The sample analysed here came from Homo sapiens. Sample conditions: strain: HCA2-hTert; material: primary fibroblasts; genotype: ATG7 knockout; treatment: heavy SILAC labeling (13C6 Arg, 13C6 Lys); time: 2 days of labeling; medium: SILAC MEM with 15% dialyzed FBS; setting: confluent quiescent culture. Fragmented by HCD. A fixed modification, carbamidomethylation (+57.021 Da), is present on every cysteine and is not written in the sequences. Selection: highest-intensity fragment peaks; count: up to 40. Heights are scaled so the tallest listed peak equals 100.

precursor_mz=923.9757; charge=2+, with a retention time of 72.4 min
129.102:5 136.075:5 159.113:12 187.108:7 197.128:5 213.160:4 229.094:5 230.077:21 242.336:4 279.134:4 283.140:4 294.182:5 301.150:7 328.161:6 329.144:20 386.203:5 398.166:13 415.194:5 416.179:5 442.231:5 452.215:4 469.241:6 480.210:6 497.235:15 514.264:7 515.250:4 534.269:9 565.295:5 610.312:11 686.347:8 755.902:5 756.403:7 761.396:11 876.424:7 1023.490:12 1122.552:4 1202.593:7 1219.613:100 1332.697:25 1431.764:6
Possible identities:
  SVNNVLPVFDNLMQQK picked at isotope +1 0.75
  SVNN(+0.98)VLPVFDNLMQQK 0.15
Taxon: Homo sapiens
Precursor neutral mass: 1845.937 Da (M+1 peak)
Explained peaks for the leading candidate: 129.102 y_1-H2O; 159.113 a_2; 187.108 b_2; 197.128 PV internal; 213.160 VL internal; 229.094 NN internal; 230.077 DN internal; 283.140 b_3-H2O; 301.150 b_3; 328.161 VNN internal; 386.203 y_3-NH3; 398.166 b_4-NH3; 415.194 b_4; 497.235 b_5-NH3; 514.264 b_5; 534.269 y_4; 610.312 y_10^2; 686.347 PVFDNL internal; 761.396 y_6; 876.424 y_7; 1023.490 y_8; 1122.552 y_9; 1202.593 y_10-NH3; 1219.613 y_10; 1332.697 y_11; 1431.764 y_12